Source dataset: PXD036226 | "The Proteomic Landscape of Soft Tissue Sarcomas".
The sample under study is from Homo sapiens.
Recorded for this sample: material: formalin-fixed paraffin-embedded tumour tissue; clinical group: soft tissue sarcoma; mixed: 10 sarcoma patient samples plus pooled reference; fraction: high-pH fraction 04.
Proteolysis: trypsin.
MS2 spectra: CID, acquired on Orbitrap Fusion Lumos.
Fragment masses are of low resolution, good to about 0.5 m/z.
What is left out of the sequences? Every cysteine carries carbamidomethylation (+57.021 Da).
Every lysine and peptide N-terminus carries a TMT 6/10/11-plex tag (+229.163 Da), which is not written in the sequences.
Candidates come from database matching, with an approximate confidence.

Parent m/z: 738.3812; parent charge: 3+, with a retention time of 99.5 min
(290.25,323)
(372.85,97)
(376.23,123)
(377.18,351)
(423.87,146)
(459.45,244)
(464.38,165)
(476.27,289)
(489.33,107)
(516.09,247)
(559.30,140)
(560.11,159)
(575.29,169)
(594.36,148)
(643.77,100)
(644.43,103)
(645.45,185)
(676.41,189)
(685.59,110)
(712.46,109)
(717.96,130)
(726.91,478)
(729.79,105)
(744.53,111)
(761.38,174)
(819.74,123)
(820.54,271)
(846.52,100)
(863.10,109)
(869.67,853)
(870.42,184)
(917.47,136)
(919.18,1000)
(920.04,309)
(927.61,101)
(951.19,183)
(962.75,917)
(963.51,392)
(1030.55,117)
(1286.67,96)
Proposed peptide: AYPDVAALSDGYWVVSN[Deamidated]R [75%]; AYPDVAALSDGYWVVSNR[Deamidated] [20%]
The fragments leave the site open.
Source protein: Tripeptidyl-peptidase 1 (TPP1, O14773) | Protein's organism: Homo sapiens | Measured neutral mass: 2212.122 Da
Fragment matches, assuming the first: 290.25 y2, 377.18 y3, 476.27 y4, 575.29 y5, 761.38 y6, 464.38 b2, 676.41 b4, 846.52 b6, 423.87 b6²⁺, 917.47 b7, 459.45 b7²⁺, 1030.55 b8, 559.30 b9²⁺, 645.45 b11²⁺, 726.91 b12²⁺, 869.67 b14²⁺, 919.18 b15²⁺, 962.75 b16²⁺, 717.96 b12-H2O²⁺